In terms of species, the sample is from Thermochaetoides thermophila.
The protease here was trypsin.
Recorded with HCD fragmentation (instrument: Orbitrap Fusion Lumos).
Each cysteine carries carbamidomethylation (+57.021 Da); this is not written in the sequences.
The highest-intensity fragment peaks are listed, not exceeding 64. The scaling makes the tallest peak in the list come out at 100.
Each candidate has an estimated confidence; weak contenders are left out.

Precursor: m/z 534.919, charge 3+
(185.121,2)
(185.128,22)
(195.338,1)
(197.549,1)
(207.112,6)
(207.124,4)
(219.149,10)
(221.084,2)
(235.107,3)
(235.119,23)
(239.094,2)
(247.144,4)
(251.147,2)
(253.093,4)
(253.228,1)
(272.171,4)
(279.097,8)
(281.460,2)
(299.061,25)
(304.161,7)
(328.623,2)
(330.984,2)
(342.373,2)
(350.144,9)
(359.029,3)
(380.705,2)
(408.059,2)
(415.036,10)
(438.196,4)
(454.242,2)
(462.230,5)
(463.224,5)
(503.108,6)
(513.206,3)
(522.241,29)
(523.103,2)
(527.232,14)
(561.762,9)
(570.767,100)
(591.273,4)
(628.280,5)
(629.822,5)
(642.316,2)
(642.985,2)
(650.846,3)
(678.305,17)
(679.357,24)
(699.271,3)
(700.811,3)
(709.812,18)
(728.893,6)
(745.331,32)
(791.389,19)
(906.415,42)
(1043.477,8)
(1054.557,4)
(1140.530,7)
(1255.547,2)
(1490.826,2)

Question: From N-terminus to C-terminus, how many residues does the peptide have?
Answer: Number of residues: 14.

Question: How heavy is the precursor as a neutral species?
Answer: M = (m/z − 1.00728) × 3 = 1601.735 Da.

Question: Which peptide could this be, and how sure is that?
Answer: IAYDPHDISESAER (confident)

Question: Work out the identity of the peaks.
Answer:
| m/z | ion |
|---|---|
| 570.767 | y10++ |
| 906.415 | y8+ |
| 745.331 | y13++ |
| 522.241 | y9++ |
| 235.119 | internal-PH |
| 185.128 | b2+ |
| 791.389 | y7+ |
| 709.812 | y12++ |
| 678.305 | y6+ |
| 561.762 | y10-H2O++ |
| 350.144 | internal-DPH |
| 1043.477 | y9+ |
| 279.097 | internal-YD |
| 1140.530 | y10+ |
| 304.161 | y2+ |
| 207.112 | internal-AY-CO |
| 462.230 | y4+ |
| 628.280 | y11++ |
| 253.093 | internal-HD |
| 591.273 | y5+ |
| 207.124 | internal-PH-CO |
| 235.107 | internal-AY |
| 700.811 | y12-H2O++ |
| 513.206 | internal-YDPH |
| 1255.547 | y11+ |

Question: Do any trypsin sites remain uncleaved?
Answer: Missed sites: 0.